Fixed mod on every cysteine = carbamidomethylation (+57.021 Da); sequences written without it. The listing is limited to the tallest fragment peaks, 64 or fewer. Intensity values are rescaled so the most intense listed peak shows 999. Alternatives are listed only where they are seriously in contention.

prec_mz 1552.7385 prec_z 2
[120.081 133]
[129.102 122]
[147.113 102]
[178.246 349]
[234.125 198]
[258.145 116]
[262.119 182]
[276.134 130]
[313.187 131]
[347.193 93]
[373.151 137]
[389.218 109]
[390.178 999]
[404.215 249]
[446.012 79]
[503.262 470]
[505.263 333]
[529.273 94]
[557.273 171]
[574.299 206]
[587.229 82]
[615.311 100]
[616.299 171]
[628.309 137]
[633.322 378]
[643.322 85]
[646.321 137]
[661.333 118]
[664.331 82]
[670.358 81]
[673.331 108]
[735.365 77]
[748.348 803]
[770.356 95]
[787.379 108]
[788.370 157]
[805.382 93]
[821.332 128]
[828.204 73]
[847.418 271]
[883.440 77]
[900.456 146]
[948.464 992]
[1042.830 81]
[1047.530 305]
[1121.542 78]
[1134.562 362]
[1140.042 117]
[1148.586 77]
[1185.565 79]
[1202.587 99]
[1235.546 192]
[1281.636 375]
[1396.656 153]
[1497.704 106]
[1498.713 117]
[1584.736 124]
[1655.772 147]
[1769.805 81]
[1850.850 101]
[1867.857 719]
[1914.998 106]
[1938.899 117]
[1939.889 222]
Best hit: NFQLASGSLFTAPDASTDFSVTVDQTGAEK [secure]
Modified residues: none; Formula: C135H206N34O50; Monoisotopic mass: 3103.4622 Da; Error: +0.1 ppm; Explained intensity: 80%; Precursor neutral mass: 3103.462 Da
Marked peaks:
y1 +K 147.113
y3 +AE 347.193
y4 +G 404.215
y5 +T 505.263
y6 +Q 633.322
y7 +D 748.348
y8 +V 847.418
y9 +T 948.464
y10 +V 1047.530
y11 +S 1134.562
y12 +F 1281.636
y13 +D 1396.656
y14 +T 1497.704
y15 +S 1584.736
y16 +A 1655.772
y18 +PD 1867.857
y19 +A 1938.899
b2 +NF 262.119
b3 +Q 390.178
b4 +L 503.262
b5 +A 574.299
b6 +S 661.333
b8 +GS 805.382
y1-H2O 129.102
y2-H2O 258.145
y6-H2O 615.311
y6-NH3 616.299
y23-NH3++ 1185.565
b3-NH3 373.151
b5-NH3 557.273
b6-H2O 643.322
b8-H2O 787.379
b9-H2O 900.456
b11-H2O 1148.586
a2 234.125
internal-FQ 276.134
internal-QLA 313.187
internal-FQL 389.218
internal-PDASTD 587.229
imm. F 120.081
y14 isotope 1498.713
y19 isotope 1939.889

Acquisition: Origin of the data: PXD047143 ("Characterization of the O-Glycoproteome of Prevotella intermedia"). Species of origin: Prevotella intermedia ATCC 25611 = DSM 20706. Cleavage enzyme: trypsin. The spectra were recorded on Orbitrap Fusion Lumos.